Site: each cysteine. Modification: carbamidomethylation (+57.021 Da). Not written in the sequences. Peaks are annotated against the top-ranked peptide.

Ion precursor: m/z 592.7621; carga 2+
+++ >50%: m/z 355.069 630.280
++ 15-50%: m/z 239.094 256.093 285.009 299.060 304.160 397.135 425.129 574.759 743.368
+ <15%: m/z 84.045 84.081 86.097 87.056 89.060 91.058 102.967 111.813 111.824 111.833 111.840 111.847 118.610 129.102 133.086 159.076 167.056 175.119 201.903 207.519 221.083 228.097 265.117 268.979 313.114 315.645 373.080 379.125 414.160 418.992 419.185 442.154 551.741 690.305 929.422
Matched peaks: 175.12 y1 +R; 304.16 y2 +E; 419.19 y3 +D; 630.28 y5 +PN; 315.65 y5 2+; 743.37 y6 +L; 929.42 y8 +GE; 256.09 b2 +[Delta:H(2)C(2)]-DN; 313.11 b3 +G; 442.15 b4 +E; 425.13 b4-NH3; 228.10 a2; 414.16 a4; 84.05 immonium E-H2O; 86.10 immonium L/I; 87.06 immonium N
Top hit: [Delta:H(2)C(2)]-DNGELPNDER [0.85]
PTMs: an acetaldehyde adduct on the N-terminus | Monoisotopic mass: 1183.5105 Da | Precursor mass error: -0.8 ppm | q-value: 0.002 | Species: Mus musculus | Neutral mass: 1183.510 Da | Stretches of unproven order: D1-N2, P6-N7

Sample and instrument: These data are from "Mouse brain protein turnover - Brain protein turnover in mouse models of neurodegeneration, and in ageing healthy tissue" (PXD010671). Biological source: Mus musculus. The study combines metabolic labelling of live mice with heavy lysine (K6) and proteomic profiling to measure protein turnover and abundance in brain and spinal cord. Mouse models of neurodegeneration (TgCRND8, App NL-F knockin, SOD1-G93A) at presymptomatic and symptomatic ages are compared with age-matched wild-type mice, and ageing wild-type mice are also compared. Digestion of the proteins employed trypsin. Acquired on Q Exactive with HCD.